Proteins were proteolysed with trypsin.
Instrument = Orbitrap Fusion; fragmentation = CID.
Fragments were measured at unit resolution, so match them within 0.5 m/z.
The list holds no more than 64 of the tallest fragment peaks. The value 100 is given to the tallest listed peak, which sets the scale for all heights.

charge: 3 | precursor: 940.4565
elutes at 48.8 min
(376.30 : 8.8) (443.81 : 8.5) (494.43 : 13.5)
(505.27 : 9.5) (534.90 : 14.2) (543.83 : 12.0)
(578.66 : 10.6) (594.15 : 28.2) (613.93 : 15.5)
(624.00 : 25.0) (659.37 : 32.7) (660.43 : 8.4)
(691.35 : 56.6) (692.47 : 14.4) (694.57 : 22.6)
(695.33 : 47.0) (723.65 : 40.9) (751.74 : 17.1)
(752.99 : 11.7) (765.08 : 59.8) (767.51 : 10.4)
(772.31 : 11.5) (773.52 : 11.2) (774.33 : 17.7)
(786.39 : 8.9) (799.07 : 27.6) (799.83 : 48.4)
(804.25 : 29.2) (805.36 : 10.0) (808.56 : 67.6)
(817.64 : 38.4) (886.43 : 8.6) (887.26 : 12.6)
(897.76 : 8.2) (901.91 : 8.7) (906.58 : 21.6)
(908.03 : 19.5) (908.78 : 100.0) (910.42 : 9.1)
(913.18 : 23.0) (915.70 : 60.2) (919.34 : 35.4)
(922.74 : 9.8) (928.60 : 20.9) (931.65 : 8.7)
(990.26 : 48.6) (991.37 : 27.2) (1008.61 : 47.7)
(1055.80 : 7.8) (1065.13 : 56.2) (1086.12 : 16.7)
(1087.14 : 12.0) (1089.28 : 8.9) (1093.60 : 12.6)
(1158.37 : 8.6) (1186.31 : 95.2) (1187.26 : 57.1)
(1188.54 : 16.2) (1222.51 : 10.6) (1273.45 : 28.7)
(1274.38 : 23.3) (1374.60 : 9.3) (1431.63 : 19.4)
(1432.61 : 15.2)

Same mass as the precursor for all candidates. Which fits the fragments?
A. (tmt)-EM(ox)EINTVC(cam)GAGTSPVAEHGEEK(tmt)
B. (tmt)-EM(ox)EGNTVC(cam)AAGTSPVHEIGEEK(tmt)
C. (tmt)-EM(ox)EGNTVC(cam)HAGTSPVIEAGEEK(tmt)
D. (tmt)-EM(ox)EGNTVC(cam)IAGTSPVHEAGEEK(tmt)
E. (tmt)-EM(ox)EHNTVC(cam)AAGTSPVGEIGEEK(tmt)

Answer E: (tmt)-EM(ox)EHNTVC(cam)AAGTSPVGEIGEEK(tmt).

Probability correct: 0.99
Identified fragments: 376.30 y1 | 443.81 b5^2+ | 505.27 y2 | 543.83 b7^2+ | 659.37 b9^2+ | 691.35 y4 | 692.47 y4 isotope | 694.57 b10^2+ | 723.65 b11^2+ | 751.74 y13^2+ | 772.31 b4 or y20^3+ | 804.25 y5 | 805.36 y5 isotope | 817.64 b13^2+ | 915.70 b15^2+ | 990.26 y7 | 991.37 y7 isotope | 1008.61 b17^2+ | 1055.80 b18-18^2+ | 1065.13 b18^2+ | 1086.12 b7 | 1087.14 b7 isotope | 1089.28 y8 | 1093.60 b19^2+ | 1158.37 b20^2+ | 1186.31 y9 | 1187.26 y9 isotope | 1222.51 b21^2+ | 1273.45 y10 | 1274.38 y10 isotope | 1374.60 y11 | 1431.63 y12 | 1432.61 y12 isotope